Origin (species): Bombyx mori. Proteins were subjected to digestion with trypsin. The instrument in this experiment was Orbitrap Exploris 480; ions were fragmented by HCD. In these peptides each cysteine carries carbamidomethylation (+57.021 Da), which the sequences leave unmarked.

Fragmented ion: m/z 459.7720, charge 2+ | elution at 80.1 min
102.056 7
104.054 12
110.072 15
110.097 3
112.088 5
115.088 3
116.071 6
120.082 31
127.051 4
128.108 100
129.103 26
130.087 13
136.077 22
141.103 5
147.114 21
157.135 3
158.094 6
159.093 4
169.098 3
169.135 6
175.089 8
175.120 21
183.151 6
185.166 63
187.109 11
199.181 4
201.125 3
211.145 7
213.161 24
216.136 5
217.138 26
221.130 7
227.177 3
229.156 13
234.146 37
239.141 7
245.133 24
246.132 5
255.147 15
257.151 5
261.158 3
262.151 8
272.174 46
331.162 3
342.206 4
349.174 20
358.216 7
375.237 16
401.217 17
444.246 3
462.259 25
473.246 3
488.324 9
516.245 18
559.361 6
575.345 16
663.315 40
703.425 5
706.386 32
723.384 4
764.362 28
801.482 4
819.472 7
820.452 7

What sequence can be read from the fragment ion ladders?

From precursor m/z 459.7720 and charge 2+, the neutral mass comes to 917.529 Da.

y ladder as read from the C-terminus, with water plus a proton (19.018) as the base:
y1 147.114: +128.096 = K
y2 234.146: +87.032 = S
y3 349.174: +115.028 = D
y4 462.259: +113.085 = L/I
y5 575.345: +113.086 = L/I
y6 706.386: +131.041 = M
y7 819.472: +113.086 = L/I
Taking the last y ion from MH+ leaves 99.06 = V

Peptide matched to the spectrum: VLMILDSK, computed mass 917.526 Da. The ladders do not distinguish L from I.

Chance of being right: 0.99
Annotation: 104.05 (imm. M) | 129.10 (y1-18) | 130.09 (y1-17) | 147.11 (y1) | 185.17 (a2) | 213.16 (b2) | 216.14 (y2-18) | 234.15 (y2) | 331.16 (y3-18) | 342.21 (internal ILD) | 349.17 (y3) | 358.22 (internal LMI) | 444.25 (y4-18) | 462.26 (y4) | 473.25 (internal MILD) | 575.35 (y5) | 706.39 (y6) | 819.47 (y7)